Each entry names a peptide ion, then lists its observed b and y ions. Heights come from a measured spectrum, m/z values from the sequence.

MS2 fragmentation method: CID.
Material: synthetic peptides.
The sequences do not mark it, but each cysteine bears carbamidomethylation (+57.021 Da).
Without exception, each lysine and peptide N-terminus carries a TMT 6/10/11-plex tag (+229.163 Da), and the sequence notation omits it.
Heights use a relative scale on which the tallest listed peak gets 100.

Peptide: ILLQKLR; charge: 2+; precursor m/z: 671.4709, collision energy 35
288.203 4 y2
343.254 57 b1
387.263 3 y4^2
443.805 14 y5^2
456.338 51 b2
500.347 11 y6^2
527.873 26 b5^2
569.422 33 b3
584.415 65 b6^2
645.461 19 y3
697.481 15 b4
773.519 35 y4
886.604 50 y5
999.688 100 y6
1054.739 18 b5
1167.823 58 b6

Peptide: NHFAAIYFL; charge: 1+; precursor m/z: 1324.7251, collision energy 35
481.272 9 b2
628.340 24 b3
699.378 37 b4
770.415 70 b5
883.499 100 b6
981.519 5 y8
1046.562 87 b7
1193.630 74 b8

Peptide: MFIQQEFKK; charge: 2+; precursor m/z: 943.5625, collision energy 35
361.211 44 b1
376.276 34 y1
505.326 6 y4^2
508.279 94 b2
569.355 4 y5^2
621.363 69 b3
633.385 16 y6^2
689.927 20 y7^2
733.534 46 y2
749.422 64 b4
755.928 50 b8^2
763.461 66 y8^2
877.480 47 b5
880.602 100 y3
1006.523 74 b6
1009.645 55 y4
1137.703 62 y5
1153.591 24 b7
1265.762 83 y6
1378.846 43 y7
1510.849 42 b8
1525.914 51 y8